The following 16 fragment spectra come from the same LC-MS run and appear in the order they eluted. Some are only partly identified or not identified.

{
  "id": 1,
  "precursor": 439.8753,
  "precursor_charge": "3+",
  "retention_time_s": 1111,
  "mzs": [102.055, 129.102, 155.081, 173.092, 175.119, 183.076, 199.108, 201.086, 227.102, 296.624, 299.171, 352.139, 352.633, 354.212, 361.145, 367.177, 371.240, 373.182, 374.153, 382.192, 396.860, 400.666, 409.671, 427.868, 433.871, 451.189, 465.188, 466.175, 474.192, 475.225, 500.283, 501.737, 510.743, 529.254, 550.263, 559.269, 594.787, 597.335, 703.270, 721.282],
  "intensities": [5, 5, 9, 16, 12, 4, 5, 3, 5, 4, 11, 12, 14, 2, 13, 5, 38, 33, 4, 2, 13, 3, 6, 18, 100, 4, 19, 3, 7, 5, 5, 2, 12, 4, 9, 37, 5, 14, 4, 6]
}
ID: EAPAGEKPEPVR with a calcium ion in place of two protons (+37.947 Da) (unlocalised), 90%
Ion assignments: prec-H2O+++ at 433.871, y3 at 371.240, y10++ at 559.269, y10+++ at 373.182, b9-H2O++ at 465.188, a2 at 173.092, y5 at 597.335, b7-NH3++ at 352.633, b7++ at 361.145, y11+++ at 396.860, b7-H2O++ at 352.139, y1 at 175.119, y9++ at 510.743, y5++ at 299.171, y10-H2O++ at 550.263, b9++ at 474.192, b7 at 721.282, b8++ at 409.671, y8++ at 475.225, y4 at 500.283, internal PE-CO at 199.108, internal PE at 227.102, a1 at 102.055, y11++ at 594.787, b2-H2O at 183.076, b7-H2O at 703.270, b2 at 201.086, b8-H2O++ at 400.666, y9-H2O++ at 501.737, y3-NH3 at 354.212

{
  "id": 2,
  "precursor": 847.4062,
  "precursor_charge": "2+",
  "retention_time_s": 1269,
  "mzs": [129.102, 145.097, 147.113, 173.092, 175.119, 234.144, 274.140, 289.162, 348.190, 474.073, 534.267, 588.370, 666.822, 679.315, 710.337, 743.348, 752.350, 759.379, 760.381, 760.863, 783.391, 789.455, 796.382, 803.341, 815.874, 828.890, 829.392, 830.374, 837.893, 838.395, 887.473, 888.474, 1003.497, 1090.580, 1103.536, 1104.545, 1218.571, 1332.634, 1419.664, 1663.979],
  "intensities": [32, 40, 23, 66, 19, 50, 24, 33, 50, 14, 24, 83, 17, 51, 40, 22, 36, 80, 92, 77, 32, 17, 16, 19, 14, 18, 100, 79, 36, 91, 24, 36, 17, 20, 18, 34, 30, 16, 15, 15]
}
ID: TATSNN[+0.9840]TDKPQWNSK with an M+1 precursor, 85%
Elemental formula: C70H109N21O28
Ion assignments: y6 iso1 at 760.381, prec-NH3++ at 838.395, y6 at 759.379, y13++ at 760.863, b2 at 173.092, y2 at 234.144, y3 at 348.190, y12++ at 710.337, a2 at 145.097, prec-H2O++ at 837.893, y7 iso1 at 888.474, y13-NH3++ at 752.350, y9 iso1 at 1104.545, y1-H2O at 129.102, y10 at 1218.571, b3 at 274.140, y7 at 887.473, y4 at 534.267, y1 at 147.113, y9 at 1103.536, y11++ at 666.822, y14++ at 796.382, y11 at 1332.634, y12 at 1419.664

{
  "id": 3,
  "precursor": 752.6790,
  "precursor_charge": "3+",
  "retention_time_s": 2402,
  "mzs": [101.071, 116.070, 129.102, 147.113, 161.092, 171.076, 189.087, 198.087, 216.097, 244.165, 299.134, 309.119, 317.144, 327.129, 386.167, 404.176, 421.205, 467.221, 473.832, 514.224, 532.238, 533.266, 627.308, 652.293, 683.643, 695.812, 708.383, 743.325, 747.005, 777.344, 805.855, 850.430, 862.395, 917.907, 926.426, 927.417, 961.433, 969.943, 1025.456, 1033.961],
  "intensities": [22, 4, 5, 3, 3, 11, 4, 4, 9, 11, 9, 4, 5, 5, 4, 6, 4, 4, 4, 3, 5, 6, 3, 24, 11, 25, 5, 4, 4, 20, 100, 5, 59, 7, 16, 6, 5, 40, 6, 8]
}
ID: STQSQLGYSPSGEERDEATGR with an M+1 precursor, 99%
Elemental formula: C90H143N29O39
Ion assignments: y15++ at 805.855, y16++ at 862.395, y18++ at 969.943, y13++ at 695.812, y12++ at 652.293, immonium Q at 101.071, y14++ at 777.344, y17++ at 926.426, b2-H2O at 171.076, internal QS at 216.097, b3-H2O at 299.134, y19++ at 1033.961, y5 at 533.266, y19-NH3++ at 1025.456, b4 at 404.176, y18-NH3++ at 961.433, b3 at 317.144, b5 at 532.238, b4-H2O at 386.167, b2 at 189.087, y8++ at 467.221, internal QS-H2O at 198.087, internal LGYS at 421.205, a2 at 161.092, b5-H2O at 514.224, b6-H2O at 627.308

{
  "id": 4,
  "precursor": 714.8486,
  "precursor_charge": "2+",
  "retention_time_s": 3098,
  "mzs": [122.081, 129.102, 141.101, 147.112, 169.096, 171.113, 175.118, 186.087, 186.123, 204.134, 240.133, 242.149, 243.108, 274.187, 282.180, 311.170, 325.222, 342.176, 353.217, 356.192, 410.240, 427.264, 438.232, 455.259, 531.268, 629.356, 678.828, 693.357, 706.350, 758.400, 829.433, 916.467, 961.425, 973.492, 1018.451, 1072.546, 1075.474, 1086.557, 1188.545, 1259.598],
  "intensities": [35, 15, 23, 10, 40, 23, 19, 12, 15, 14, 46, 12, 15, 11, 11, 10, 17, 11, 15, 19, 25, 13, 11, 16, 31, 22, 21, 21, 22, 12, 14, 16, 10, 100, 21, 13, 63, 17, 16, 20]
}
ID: APALGGGGMGQPGAMR with an M+1 precursor, 99%
Elemental formula: C58H98N20O18S2
Ion assignments: y12 at 1075.474, b3 at 240.133, b2 at 169.096, y5 at 531.268, b5 at 410.240, a2 at 141.101, internal LG at 171.113, y11 at 1018.451, y15++ at 678.828, y14 at 1259.598, y1 at 175.118, a4 at 325.222, b4 at 353.217, internal GQ at 186.087, internal ALG at 242.149, internal PAL at 282.180, y10 at 961.425

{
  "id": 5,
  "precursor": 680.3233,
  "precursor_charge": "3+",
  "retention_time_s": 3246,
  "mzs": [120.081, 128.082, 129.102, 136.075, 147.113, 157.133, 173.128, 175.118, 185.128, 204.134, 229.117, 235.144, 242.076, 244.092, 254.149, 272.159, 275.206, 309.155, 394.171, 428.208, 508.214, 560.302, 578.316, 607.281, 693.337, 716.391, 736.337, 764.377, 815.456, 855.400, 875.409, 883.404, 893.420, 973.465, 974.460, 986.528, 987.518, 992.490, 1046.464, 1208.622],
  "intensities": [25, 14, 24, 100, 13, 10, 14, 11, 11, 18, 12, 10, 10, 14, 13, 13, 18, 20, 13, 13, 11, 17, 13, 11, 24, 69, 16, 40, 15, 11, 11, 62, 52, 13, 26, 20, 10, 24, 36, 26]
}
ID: DQLHNAGFYVEADTSDKK with an M+1 precursor, 99%
Elemental formula: C88H132N24O32
Ion assignments: immonium Y at 136.075, b8 at 883.404, y8 at 893.420, y7 at 764.377, b9 at 1046.464, immonium F at 120.081, y1-H2O at 129.102, y9 at 992.490, y6 at 693.337, y2 at 275.206, y5-H2O at 560.302, b7 at 736.337, b2 at 244.092, y5 at 578.316, y1 at 147.113, internal VE at 229.117, y8-H2O at 875.409

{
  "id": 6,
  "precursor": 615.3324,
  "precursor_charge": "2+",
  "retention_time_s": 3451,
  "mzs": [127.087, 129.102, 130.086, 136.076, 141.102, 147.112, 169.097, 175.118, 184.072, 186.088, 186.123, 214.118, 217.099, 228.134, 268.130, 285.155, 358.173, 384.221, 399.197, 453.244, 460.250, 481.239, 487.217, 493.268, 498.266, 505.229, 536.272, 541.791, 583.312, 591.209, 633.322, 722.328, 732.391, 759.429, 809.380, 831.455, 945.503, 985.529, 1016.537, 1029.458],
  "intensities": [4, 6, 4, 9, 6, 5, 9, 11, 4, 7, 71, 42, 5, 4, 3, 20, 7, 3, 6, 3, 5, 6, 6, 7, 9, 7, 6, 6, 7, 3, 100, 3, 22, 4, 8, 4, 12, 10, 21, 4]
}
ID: NVANVVPP[+15.9949]FEK, 70%
Ion assignments: y5 at 633.322, a2 at 186.123, b2 at 214.118, y6 at 732.391, y9 at 1016.537, b3 at 285.155, y8 at 945.503, b5 at 498.266, internal PP[+15.9949]F at 358.173, internal AN at 186.088, b4 at 399.197, y4 at 536.272, y1-H2O at 129.102, internal PP[+15.9949]FE at 487.217, b5-NH3 at 481.239, y1 at 147.112, y7 at 831.455, y1-NH3 at 130.086, b3-NH3 at 268.130, internal VANV at 384.221

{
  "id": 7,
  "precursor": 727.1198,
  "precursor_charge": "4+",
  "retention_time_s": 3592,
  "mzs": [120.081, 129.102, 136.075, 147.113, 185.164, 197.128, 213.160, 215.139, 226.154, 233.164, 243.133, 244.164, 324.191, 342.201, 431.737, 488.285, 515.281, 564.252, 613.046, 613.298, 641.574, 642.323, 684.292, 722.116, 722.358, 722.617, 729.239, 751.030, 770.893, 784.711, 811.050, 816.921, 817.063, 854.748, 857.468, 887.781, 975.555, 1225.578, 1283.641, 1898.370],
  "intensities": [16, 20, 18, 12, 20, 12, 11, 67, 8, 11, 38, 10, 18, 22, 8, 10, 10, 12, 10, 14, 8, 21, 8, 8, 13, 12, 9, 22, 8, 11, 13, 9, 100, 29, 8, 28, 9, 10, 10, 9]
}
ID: EIVLPTHEEESVKEPEAEKDVPSSPK with an M+2 precursor, 90%
Elemental formula: C126H203N31O47
Ion assignments: y22+++ at 817.063, a2 at 215.139, b2 at 243.133, y23+++ at 854.748, y24+++ at 887.781, y20+++ at 751.030, b3 at 342.201, y12++ at 642.323, internal IV-CO at 185.164, y1-H2O at 129.102, b3-H2O at 324.191, prec-NH3++++ at 722.358, y1 at 147.113, internal VP at 197.128, internal IV at 213.160, y21+++ at 784.711, y2 at 244.164, y5 at 515.281, y12 at 1283.641, y2-H2O at 226.154, y14++ at 770.893, prec-H2O++++ at 722.116, y8 at 857.468

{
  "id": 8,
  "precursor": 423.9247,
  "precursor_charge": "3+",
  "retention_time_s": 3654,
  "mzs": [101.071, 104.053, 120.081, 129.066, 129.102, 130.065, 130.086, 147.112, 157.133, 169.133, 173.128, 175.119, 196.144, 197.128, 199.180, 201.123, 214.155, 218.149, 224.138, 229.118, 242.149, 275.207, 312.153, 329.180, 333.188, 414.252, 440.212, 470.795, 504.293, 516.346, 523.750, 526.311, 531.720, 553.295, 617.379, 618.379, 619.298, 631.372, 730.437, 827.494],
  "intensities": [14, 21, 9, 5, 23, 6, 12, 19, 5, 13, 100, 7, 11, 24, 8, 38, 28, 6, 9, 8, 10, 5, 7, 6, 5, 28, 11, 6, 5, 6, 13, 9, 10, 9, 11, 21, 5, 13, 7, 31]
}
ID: SLQLPVDQIKK with an M+1 precursor, 99%
Elemental formula: C57H101N15O17
Ion assignments: a2 at 173.128, b2 at 201.123, y7 at 827.494, internal LQ-CO at 214.155, y7++ at 414.252, internal PV at 197.128, y1-H2O at 129.102, y1 at 147.112, immonium Q at 101.071, y5 at 631.372, internal PV-CO at 169.133, y1-NH3 at 130.086, internal PVDQ at 440.212, internal LQ at 242.149, y9-NH3++ at 526.311, internal PVDQI at 553.295, y6 at 730.437, b3-NH3 at 312.153, b3 at 329.180, y4 at 516.346, y8++ at 470.795, y2 at 275.207

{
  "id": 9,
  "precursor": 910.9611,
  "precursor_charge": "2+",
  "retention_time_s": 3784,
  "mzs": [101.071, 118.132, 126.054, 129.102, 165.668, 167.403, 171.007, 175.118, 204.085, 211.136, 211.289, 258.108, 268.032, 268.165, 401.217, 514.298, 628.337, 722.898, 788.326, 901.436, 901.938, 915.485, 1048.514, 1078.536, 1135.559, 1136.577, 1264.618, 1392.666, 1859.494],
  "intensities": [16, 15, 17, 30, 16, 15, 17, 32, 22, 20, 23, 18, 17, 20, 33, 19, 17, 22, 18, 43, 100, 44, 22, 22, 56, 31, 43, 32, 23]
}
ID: ITAAAQEGYGTGSVLPER with an M+1 precursor, 90%
Elemental formula: C78H126N22O28
Ion assignments: prec-NH3++ at 901.938, y11 at 1135.559, y9 at 915.485, y12 at 1264.618, y3 at 401.217, y13 at 1392.666, y1 at 175.118, y10 at 1078.536, b3-H2O at 268.165, y4 at 514.298, internal QE at 258.108, immonium Q at 101.071

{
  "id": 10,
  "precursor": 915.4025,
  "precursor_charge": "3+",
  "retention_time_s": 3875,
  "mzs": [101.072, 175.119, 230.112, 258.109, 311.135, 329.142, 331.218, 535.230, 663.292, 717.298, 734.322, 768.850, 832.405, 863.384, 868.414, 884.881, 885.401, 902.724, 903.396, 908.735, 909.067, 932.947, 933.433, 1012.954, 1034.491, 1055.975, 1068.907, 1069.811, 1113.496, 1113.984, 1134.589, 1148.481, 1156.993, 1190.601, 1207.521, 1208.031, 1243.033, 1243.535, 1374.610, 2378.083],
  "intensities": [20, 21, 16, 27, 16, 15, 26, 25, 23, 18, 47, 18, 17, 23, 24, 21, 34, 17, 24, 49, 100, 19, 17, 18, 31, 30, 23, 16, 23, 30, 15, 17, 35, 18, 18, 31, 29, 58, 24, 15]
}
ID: QEATSDSC[+57.0215]QTVNEEEIFEAQDRR with an M+2 precursor, 90%
Elemental formula: C109H172N34O47S
Ion assignments: prec-NH3+++ at 909.067, y21++ iso1 at 1243.535, prec-H2O+++ at 908.735, y19++ at 1156.993, y20++ iso1 at 1208.031, y17++ at 1055.975, y21++ at 1243.033, b2 at 258.109, y2 at 331.218, y14++ at 868.414, y18++ at 1113.496, y1 at 175.119, a1 at 101.072, y20++ at 1207.521, y19-NH3++ at 1148.481, b3-H2O at 311.135, a2 at 230.112, b3 at 329.142

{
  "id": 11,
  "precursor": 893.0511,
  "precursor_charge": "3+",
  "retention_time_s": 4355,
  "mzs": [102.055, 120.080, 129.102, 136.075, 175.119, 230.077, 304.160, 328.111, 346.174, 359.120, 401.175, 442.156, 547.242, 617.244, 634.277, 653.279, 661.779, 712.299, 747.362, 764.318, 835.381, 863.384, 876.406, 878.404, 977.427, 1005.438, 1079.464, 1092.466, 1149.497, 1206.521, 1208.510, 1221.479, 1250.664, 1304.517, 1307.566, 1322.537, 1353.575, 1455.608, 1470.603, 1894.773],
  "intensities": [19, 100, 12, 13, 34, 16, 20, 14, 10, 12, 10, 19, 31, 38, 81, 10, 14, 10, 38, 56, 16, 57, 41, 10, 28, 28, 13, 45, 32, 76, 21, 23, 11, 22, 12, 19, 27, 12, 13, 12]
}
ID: REDTDFVNDETFGGSEEISNEER with an M+2 precursor, 99%
Elemental formula: C109H163N31O48
Ion assignments: immonium F at 120.080, y5 at 634.277, y11 at 1206.521, b7 at 863.384, b6 at 764.318, b9 at 1092.466, y7 at 876.406, y6 at 747.362, b5 at 617.244, y1 at 175.119, y10 at 1149.497, y4 at 547.242, b8 at 977.427, y8 at 1005.438, y12 at 1353.575, b10 at 1221.479, b11-H2O at 1304.517, y2 at 304.160, immonium E at 102.055, b11 at 1322.537, internal ND at 230.077, b11++ at 661.779, internal NDE at 359.120, y17-NH3 at 1894.773, b3 at 401.175

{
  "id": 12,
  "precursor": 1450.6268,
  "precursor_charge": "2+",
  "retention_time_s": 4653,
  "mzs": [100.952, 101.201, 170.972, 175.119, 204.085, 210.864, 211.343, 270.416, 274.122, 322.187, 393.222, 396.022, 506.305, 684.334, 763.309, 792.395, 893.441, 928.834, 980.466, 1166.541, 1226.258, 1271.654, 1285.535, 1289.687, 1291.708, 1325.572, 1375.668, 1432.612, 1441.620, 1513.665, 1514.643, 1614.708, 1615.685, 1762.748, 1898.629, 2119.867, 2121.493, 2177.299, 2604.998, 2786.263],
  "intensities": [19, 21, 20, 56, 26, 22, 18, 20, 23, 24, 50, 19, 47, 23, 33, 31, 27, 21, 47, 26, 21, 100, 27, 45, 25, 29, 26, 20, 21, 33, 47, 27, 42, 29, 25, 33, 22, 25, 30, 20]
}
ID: LC[+57.0215]GNTYANGNAFTSTC[+57.0215]GQ[+0.9840]STGNDIAFR with an M+2 precursor, 70% or LC[+57.0215]GNTYAN[+0.9840]GNAFTSTC[+57.0215]GQSTGNDIAFR with an M+2 precursor, 10% or LC[+57.0215]GN[+0.9840]TYANGNAFTSTC[+57.0215]GQSTGNDIAFR with an M+2 precursor, 5%
Ion assignments (top candidate): y1 at 175.119, y3 at 393.222, y9 at 980.466, y4 at 506.305, y14 at 1514.643, y15 at 1615.685, b7-NH3 at 763.309, y7 at 792.395, y16 at 1762.748, y8 at 893.441, y11 at 1166.541, y2 at 322.187, b2 at 274.122

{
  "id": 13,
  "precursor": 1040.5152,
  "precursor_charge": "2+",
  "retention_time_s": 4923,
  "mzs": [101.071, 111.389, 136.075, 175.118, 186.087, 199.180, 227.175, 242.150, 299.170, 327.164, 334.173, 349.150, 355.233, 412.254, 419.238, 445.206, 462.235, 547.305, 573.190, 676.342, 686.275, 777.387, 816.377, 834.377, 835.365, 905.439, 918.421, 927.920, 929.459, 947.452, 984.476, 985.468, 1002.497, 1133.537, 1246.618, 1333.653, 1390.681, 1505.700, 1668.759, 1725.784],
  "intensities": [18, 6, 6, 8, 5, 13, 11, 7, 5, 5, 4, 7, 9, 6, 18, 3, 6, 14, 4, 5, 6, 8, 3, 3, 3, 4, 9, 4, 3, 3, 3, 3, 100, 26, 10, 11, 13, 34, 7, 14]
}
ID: ILQGYN[+0.9840]GSLMPQTEQPFR, 99%
Elemental formula: C92H142N24O29S
Precursor mass error: +3.0 ppm
Ion assignments: y8 at 1002.497, y13 at 1505.700, y9 at 1133.537, y3 at 419.238, immonium Q at 101.071, y15 at 1725.784, y12 at 1390.681, a2 at 199.180, b2 at 227.175, y11 at 1333.653, y10 at 1246.618, y16-H2O++ at 918.421, b3 at 355.233, y6 at 777.387, y1 at 175.118, y14 at 1668.759, internal LQ at 242.150, internal QGY at 349.150, immonium Y at 136.075, internal LQGY at 462.235, b4 at 412.254, internal LQG at 299.170, y5 at 676.342, internal QG at 186.087, internal PQT at 327.164, y7 at 905.439, y8-NH3 at 985.468

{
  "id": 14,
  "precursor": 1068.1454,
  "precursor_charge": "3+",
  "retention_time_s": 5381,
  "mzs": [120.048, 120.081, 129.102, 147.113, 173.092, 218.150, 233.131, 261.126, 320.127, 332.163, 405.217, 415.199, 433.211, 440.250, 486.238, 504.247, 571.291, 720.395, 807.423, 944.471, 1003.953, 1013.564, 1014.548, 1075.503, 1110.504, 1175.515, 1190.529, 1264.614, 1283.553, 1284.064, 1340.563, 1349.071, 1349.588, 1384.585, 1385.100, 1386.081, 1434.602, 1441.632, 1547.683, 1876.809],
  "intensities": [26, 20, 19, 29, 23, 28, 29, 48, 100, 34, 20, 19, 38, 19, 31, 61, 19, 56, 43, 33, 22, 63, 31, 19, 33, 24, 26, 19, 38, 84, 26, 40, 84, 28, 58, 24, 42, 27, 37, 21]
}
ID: TAM[+15.9949]LAMSEMNVESEIIEDDMHSPEYLAK with an M+2 precursor, 99%
Elemental formula: C134H214N32O50S4
Ion assignments: b3 at 320.127, y22++ iso1 at 1284.064, b5 at 504.247, y6 at 720.395, internal M[+15.9949]L at 261.126, y7 at 807.423, y12 at 1434.602, y23++ at 1349.071, y22++ at 1283.553, b4 at 433.211, y13 at 1547.683, y8 at 944.471, b5-H2O at 486.238, internal M[+15.9949]L-CO at 233.131, y1 at 147.113, y2 at 218.150, y24++ at 1384.585, y23-NH3++ at 1340.563, y10 at 1190.529, y20++ at 1175.515, b2 at 173.092, y16 at 1876.809, y1-H2O at 129.102, y9 at 1075.503, b4-H2O at 415.199

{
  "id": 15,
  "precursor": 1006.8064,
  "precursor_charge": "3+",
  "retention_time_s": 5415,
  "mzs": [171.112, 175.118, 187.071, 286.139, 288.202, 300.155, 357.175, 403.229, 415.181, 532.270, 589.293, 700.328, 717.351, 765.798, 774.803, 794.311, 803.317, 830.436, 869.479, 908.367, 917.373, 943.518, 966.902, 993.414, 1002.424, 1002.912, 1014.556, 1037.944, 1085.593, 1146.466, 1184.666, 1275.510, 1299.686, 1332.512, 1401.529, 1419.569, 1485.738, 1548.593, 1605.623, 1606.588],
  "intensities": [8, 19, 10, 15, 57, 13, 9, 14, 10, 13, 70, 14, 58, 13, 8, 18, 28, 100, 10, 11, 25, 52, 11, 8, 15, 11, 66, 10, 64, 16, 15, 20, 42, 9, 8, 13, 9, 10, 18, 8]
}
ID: DAIATHYGDSDEGSEGIDVAAILQGEDLR with an M+1 precursor, 99%
Elemental formula: C126H197N35O51
Ion assignments: y7 at 830.436, y5 at 589.293, y9 at 1014.556, y10 at 1085.593, y6 at 717.351, y2 at 288.202, y8 at 943.518, y12 at 1299.686, b16++ at 803.317, b18++ at 917.373, b12 at 1275.510, y1 at 175.118, b16 at 1605.623, b16-H2O++ at 794.311, b11 at 1146.466, internal GID at 286.139, y11 at 1184.666, b20++ at 1002.424, y3 at 403.229, y6-NH3 at 700.328, b3 at 300.155, b15-H2O++ at 765.798, b14 at 1419.569, y4 at 532.270, b18-H2O++ at 908.367, b19++ at 966.902, b15 at 1548.593, b21++ at 1037.944, internal EGID at 415.181, b2 at 187.071, internal DVAA at 357.175, b20-H2O++ at 993.414, internal GI at 171.112, b15++ at 774.803

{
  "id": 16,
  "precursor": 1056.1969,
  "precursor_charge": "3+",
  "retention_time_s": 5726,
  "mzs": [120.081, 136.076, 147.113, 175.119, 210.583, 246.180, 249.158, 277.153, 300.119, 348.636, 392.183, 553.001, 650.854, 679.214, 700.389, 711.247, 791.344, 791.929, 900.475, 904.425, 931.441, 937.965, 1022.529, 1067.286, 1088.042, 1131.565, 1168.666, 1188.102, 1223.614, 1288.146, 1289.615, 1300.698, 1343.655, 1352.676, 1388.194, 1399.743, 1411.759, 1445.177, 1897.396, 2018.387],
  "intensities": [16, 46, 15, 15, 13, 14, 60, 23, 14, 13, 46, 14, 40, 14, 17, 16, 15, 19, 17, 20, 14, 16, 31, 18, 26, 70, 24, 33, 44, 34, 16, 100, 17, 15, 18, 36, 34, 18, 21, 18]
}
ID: LYDAQEALSMGLC[+57.0215]NTVVPLDKLEEETVK with an M+1 precursor, 90%
Elemental formula: C137H225N33O48S2
Ion assignments: y11 at 1300.698, y20++ at 1131.565, a2 at 249.158, immonium Y at 136.076, b3 at 392.183, y22++ at 1223.614, y11++ at 650.854, y12 at 1399.743, y23++ at 1288.146, y21++ at 1188.102, y18++ at 1022.529, y19++ at 1088.042, b2 at 277.153, b8 at 904.425, y14-NH3++ at 791.929, y24-NH3++ at 1343.655, y12++ at 700.389, y1 at 147.113, b7 at 791.344, y2 at 246.180

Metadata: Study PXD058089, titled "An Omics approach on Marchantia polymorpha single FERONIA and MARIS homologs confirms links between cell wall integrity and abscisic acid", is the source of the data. Biological source: Marchantia polymorpha. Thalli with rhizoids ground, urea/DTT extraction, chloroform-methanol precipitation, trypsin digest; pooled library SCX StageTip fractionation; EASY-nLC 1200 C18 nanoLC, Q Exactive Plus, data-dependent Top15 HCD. The digestion used trypsin. MS instrument: Q Exactive Plus | fragmentation: HCD.